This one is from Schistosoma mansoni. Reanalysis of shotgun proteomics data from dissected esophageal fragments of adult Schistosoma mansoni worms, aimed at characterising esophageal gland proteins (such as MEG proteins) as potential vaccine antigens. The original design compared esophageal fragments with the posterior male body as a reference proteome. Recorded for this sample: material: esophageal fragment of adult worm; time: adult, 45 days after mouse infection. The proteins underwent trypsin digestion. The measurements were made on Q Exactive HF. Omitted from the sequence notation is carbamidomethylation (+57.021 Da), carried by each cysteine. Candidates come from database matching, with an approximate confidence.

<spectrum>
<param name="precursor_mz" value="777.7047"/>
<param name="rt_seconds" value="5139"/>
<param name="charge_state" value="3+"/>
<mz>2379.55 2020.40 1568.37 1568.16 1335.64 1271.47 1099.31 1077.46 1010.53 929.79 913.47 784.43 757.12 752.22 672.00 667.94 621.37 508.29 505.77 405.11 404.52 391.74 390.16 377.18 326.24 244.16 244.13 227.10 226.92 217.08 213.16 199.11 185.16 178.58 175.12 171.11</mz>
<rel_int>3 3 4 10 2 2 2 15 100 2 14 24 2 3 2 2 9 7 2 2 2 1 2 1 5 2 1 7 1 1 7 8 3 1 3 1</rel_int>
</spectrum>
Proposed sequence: VLIMDTCEDMIPEYLSFVR
Estimated confidence: high
PTMs: only the fixed ones
Molecular formula: C103H163N23O32S3
Error: -3.2 ppm
Explained intensity: 81%
Cleavages seen: 9 of 18
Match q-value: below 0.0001
Observed mass: 2330.092 Da
Order not fixed by the main ion series: V1-L2, M4-D9, M10-I11, S16-V18
Assigned peaks: y8+ at 1010.53, y6+ at 784.43, b9+ at 1077.46, y7+ at 913.47, y5+ at 621.37, int. PE-CO at 199.11, y4+ at 508.29, int. PE at 227.10, b2+ at 213.16, b3+ at 326.24, y1+ at 175.12, a2+ at 185.16, int. PEY at 390.16, int. CED at 405.11, y8++ at 505.77, int. DT at 217.08